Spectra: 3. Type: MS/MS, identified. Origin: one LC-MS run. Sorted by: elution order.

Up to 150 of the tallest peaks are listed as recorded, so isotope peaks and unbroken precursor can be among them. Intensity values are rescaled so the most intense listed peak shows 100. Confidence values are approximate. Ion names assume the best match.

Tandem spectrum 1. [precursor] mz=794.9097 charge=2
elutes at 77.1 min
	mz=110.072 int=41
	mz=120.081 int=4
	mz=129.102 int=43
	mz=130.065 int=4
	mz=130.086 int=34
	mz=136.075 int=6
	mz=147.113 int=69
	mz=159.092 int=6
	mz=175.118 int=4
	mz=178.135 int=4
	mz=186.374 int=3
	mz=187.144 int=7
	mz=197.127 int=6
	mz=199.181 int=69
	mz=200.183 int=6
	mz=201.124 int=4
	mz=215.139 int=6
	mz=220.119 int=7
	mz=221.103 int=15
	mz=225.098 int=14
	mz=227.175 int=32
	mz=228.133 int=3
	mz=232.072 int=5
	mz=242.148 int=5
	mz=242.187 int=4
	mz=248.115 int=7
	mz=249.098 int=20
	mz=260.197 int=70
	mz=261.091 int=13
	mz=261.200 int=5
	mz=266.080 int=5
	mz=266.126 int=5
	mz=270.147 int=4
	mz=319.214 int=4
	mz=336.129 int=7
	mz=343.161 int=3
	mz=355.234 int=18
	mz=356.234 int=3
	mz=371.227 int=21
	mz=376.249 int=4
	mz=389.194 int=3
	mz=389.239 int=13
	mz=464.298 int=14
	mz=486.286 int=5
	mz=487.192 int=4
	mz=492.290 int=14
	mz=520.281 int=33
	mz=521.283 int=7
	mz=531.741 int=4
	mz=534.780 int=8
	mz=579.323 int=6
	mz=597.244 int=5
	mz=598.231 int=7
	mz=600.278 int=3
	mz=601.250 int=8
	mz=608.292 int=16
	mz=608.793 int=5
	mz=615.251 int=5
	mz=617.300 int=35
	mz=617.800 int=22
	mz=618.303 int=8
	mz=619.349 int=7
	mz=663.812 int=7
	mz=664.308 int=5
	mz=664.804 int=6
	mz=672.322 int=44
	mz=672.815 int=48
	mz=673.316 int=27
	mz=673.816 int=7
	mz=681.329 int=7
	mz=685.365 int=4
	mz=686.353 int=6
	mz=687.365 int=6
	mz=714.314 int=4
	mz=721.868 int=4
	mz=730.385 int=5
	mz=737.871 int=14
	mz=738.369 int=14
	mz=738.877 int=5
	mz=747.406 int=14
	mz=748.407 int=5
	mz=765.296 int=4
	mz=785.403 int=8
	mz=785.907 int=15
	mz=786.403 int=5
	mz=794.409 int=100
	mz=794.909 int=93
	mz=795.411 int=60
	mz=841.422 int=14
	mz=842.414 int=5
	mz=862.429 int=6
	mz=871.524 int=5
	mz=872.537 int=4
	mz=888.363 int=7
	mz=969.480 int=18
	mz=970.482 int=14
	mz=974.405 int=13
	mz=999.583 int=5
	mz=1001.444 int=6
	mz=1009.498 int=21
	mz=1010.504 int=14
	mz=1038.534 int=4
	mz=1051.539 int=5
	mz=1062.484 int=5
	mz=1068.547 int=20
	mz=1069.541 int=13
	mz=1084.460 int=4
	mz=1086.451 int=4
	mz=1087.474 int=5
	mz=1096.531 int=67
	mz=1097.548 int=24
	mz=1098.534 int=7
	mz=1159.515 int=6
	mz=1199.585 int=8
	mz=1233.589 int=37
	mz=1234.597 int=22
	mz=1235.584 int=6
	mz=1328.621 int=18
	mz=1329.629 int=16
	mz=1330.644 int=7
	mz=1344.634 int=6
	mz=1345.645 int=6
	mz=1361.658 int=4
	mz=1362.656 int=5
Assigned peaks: 147.113 = y1+ | 260.197 = y2+ | 389.239 = y3+ | 520.281 = y4+ | 619.349 = y5+ | 747.406 = y6+ | 862.429 = y7+ | 1009.498 = y8+ | 1096.531 = y9+ | 1233.589 = y10+ | 617.300 = y10++ | 1361.658 = y11+ | 681.329 = y11++ | 737.871 = y12++ | 227.175 = b2+ | 355.234 = b3+ | 492.290 = b4+ | 579.323 = b5+ | 841.422 = b7+ | 969.480 = b8+ | 1068.547 = b9+ | 534.780 = b9++ | 1199.585 = b10+ | 1328.621 = b11+ | 129.102 = y1-H2O+ | 130.086 = y1-NH3+ | 242.187 = y2-H2O+ | 371.227 = y3-H2O+ | 730.385 = y6-NH3+ | 608.292 = y10-H2O++ | 1344.634 = y11-NH3+ | 672.322 = y11-H2O++ | 672.815 = y11-NH3++ | 199.181 = a2+ | 464.298 = a4+ | 785.403 = precursor-H2O++ | 785.907 = precursor-NH3++ | 794.409 = precursor++ | 225.098 = HS internal | 228.133 = QV internal | 242.148 = IQ internal | 261.091 = ME internal | 266.126 = QH internal | 343.161 = DQV internal | 487.192 = HSFD internal | 110.072 = imm. H | 120.081 = imm. F | 200.183 = a2+ 13C | 261.200 = y2+ 13C | 356.234 = b3+ 13C | 521.283 = y4+ 13C | 608.793 = y10-H2O++ 13C | 617.800 = y10++ 13C | 618.303 = y10++ 13C2 | 673.316 = y11-NH3++ 13C | 673.816 = y11-NH3++ 13C2 | 738.369 = y12++ 13C | 738.877 = y12++ 13C2 | 748.407 = y6+ 13C | 786.403 = precursor-NH3++ 13C | 794.909 = precursor++ 13C | 795.411 = precursor++ 13C2 | 970.482 = b8+ 13C | 1010.504 = y8+ 13C | 1234.597 = y10+ 13C | 1329.629 = b11+ 13C | 1330.644 = b11+ 13C2 | 1345.645 = y11-NH3+ 13C | 1362.656 = y11+ 13C
Putative peptide: IIQHSFDQVMEIK isolated at M+1 (prob. 0.99)

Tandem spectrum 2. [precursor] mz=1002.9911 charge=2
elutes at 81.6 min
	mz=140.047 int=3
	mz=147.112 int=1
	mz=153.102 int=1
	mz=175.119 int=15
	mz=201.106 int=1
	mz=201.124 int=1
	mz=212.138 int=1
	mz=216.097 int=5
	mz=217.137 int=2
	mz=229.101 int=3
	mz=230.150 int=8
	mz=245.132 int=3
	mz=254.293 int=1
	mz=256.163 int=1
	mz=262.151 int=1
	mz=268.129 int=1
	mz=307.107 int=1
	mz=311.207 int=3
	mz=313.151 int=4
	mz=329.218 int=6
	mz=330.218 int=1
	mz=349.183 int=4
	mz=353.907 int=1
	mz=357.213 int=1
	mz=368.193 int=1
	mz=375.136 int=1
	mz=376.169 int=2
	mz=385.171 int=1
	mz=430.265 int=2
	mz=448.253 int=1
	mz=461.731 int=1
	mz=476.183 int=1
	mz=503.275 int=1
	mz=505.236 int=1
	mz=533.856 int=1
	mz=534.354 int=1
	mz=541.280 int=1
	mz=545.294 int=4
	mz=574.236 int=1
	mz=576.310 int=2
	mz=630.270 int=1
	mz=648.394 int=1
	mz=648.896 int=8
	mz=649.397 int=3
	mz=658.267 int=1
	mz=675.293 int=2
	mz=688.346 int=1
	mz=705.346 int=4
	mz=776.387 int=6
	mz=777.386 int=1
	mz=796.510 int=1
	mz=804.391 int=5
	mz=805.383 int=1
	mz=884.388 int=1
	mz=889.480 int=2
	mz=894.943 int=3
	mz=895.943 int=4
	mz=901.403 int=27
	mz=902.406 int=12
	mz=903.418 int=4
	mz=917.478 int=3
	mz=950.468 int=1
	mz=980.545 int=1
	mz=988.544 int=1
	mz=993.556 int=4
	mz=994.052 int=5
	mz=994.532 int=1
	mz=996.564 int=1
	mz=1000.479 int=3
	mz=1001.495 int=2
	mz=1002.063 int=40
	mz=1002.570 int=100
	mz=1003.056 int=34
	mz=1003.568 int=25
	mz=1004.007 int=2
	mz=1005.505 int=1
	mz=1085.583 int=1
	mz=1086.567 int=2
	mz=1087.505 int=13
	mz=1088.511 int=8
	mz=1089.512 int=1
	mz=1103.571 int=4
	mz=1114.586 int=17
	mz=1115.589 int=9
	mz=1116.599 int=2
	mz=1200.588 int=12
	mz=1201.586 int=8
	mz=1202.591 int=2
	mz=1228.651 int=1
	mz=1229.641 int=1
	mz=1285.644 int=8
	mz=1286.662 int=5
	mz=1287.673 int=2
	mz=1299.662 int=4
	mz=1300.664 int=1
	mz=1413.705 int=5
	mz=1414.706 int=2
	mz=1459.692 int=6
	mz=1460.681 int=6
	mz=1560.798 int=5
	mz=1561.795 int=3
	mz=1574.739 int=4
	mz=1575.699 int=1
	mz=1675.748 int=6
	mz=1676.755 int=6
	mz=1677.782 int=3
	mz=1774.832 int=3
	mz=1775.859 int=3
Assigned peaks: 175.119 = y1+ | 901.403 = y7+ | 1000.479 = y8+ | 1087.505 = y9+ | 1200.588 = y10+ | 1299.662 = y11+ | 1459.692 = y12+ | 1675.748 = y14+ | 1774.832 = y15+ | 230.150 = b2+ | 329.218 = b3+ | 430.265 = b4+ | 545.294 = b5+ | 804.391 = b7+ | 917.478 = b8+ | 1103.571 = b10+ | 212.138 = b2-H2O+ | 311.207 = b3-H2O+ | 889.480 = a8+ | 201.124 = VT internal | 375.136 = DC(cam)V internal | 476.183 = VTDC(cam) internal | 330.218 = b3+ 13C | 902.406 = y7+ 13C | 1088.511 = y9+ 13C | 1089.512 = y9+ 13C2 | 1201.586 = y10+ 13C | 1202.591 = y10+ 13C2 | 1300.664 = y11+ 13C | 1676.755 = y14+ 13C
Putative peptide: TKVTDC(cam)VISVPSYYTDR isolated at M+1 (prob. 0.99)

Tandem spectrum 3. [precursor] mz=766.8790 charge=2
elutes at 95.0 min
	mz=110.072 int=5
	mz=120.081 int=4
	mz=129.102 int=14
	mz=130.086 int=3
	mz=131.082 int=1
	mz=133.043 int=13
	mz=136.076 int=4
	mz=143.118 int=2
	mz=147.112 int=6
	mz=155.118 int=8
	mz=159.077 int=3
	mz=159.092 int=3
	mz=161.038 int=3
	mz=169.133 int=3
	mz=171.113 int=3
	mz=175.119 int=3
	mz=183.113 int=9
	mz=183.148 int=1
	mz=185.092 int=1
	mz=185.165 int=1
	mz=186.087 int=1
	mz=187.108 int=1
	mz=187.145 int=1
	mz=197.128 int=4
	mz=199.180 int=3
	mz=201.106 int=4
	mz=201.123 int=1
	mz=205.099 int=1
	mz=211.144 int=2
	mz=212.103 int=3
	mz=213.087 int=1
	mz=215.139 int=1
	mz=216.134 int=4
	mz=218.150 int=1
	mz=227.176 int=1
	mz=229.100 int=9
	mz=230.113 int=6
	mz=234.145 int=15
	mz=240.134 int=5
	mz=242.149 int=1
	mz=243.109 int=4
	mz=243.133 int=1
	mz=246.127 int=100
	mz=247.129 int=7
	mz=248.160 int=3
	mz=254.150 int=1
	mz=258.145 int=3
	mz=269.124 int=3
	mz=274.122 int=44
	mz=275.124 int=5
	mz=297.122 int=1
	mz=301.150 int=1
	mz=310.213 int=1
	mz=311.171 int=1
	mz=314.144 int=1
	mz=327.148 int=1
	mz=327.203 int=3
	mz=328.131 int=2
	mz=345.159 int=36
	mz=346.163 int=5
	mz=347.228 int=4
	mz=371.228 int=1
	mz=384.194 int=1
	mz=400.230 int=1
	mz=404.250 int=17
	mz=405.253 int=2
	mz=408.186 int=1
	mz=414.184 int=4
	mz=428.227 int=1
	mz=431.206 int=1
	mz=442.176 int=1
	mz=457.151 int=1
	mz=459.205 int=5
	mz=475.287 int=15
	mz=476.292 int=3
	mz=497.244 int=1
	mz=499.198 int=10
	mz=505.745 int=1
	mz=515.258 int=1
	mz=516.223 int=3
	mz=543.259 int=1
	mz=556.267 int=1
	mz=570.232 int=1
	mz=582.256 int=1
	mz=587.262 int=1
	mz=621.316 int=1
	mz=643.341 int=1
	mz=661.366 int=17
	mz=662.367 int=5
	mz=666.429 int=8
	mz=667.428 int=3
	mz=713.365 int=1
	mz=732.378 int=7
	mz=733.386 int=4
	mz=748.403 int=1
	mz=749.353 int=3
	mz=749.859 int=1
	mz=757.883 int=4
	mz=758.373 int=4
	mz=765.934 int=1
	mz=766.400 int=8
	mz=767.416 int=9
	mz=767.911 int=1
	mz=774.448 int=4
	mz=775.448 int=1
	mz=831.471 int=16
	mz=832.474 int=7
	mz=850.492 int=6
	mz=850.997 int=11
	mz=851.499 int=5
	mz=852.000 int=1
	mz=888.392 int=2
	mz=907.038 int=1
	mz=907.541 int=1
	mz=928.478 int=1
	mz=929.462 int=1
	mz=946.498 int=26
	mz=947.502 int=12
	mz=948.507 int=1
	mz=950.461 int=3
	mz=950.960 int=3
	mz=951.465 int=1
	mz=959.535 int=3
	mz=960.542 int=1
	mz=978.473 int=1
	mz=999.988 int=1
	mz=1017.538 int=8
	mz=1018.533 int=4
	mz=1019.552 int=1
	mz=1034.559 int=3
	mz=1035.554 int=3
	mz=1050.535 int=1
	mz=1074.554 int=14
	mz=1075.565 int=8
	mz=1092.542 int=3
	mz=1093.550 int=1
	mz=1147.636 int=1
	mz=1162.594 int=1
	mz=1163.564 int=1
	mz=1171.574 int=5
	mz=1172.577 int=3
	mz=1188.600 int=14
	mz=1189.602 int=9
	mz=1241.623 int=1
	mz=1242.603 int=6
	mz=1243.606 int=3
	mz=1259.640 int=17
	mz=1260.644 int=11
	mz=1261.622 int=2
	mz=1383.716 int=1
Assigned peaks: 147.112 = y1+ | 234.145 = y2+ | 347.228 = y3+ | 404.250 = y4+ | 475.287 = y5+ | 661.366 = y6+ | 774.448 = y7+ | 831.471 = y8+ | 946.498 = y9+ | 1017.538 = y10+ | 1074.554 = y11+ | 1188.600 = y12+ | 1259.640 = y13+ | 274.122 = b2+ | 345.159 = b3+ | 459.205 = b4+ | 516.223 = b5+ | 587.262 = b6+ | 129.102 = y1-H2O+ | 130.086 = y1-NH3+ | 216.134 = y2-H2O+ | 1171.574 = y12-NH3+ | 1241.623 = y13-H2O+ | 1242.603 = y13-NH3+ | 621.316 = y13-H2O++ | 327.148 = b3-H2O+ | 442.176 = b4-NH3+ | 499.198 = b5-NH3+ | 570.232 = b6-NH3+ | 133.043 = a1+ | 246.127 = a2+ | 431.206 = a4+ | 758.373 = precursor-NH3++ | 143.118 = GI-CO internal | 171.113 = GI internal | 183.113 = LS-H2O internal | 186.087 = AN internal | 201.123 = LS internal | 240.134 = GLS-H2O internal | 242.149 = AGL internal | 243.109 = ANG internal | 258.145 = GLS internal | 314.144 = ANGA internal | 428.227 = GIWA internal | 159.092 = imm. W | 247.129 = a2+ 13C | 275.124 = b2+ 13C | 346.163 = b3+ 13C | 405.253 = y4+ 13C | 476.292 = y5+ 13C | 662.367 = y6+ 13C | 775.448 = y7+ 13C | 832.474 = y8+ 13C | 947.502 = y9+ 13C | 948.507 = y9+ 13C2 | 1018.533 = y10+ 13C | 1075.565 = y11+ 13C | 1172.577 = y12-NH3+ 13C | 1189.602 = y12+ 13C | 1243.606 = y13-NH3+ 13C | 1260.644 = y13+ 13C
Putative peptide: C(cam)LANGAN(deam)GIWAGLSK (prob. 0.99)

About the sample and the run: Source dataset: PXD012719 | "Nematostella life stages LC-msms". The sample originates from Nematostella vectensis. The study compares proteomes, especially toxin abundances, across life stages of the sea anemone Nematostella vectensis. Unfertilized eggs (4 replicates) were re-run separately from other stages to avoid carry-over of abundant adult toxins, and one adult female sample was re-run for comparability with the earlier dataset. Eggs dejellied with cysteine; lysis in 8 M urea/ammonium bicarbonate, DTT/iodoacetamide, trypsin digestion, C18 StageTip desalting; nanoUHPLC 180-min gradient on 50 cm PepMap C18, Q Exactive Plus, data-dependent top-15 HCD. The protease used was trypsin. For these spectra the fragmentation method was HCD.